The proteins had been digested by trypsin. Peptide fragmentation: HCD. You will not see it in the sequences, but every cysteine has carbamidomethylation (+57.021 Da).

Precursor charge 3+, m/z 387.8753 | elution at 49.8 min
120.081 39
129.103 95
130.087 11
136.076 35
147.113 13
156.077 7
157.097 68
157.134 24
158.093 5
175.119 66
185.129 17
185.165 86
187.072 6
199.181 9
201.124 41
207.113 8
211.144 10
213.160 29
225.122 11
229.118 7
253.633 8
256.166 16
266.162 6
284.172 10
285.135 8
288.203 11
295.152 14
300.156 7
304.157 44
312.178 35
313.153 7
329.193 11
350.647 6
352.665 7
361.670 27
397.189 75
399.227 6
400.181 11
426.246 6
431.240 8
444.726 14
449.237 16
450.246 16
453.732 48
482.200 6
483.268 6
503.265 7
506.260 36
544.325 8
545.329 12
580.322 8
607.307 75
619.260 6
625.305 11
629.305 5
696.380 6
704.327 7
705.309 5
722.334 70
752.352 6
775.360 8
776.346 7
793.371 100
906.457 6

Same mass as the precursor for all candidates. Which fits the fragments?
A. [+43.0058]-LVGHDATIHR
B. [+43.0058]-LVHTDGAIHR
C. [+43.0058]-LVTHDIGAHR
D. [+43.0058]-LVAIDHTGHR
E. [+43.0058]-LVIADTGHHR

E
The matched b and y ions number 8 for A, 7 for B, 7 for C, 11 for D and 17 for E.

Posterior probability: 99%
Marked peaks: 175.119 y(1), 312.178 y(2), 449.237 y(3), 225.122 y(3)++, 506.260 y(4), 253.633 y(4)++, 607.307 y(5), 304.157 y(5)++, 722.334 y(6), 361.670 y(6)++, 793.371 y(7), 397.189 y(7)++, 906.457 y(8), 453.732 y(8)++, 503.265 y(9)++, 157.097 b(1), 256.166 b(2), 158.093 y(1)-NH3, 295.152 y(2)-NH3, 704.327 y(6)-H2O, 705.309 y(6)-NH3, 352.665 y(6)-H2O++, 775.360 y(7)-H2O, 776.346 y(7)-NH3, 444.726 y(8)-H2O++, 129.103 a(1), 157.134 internal IA-CO, 185.129 internal IA, 185.165 internal VI-CO, 187.072 internal AD, 213.160 internal VI, 300.156 internal IAD, 399.227 internal VIAD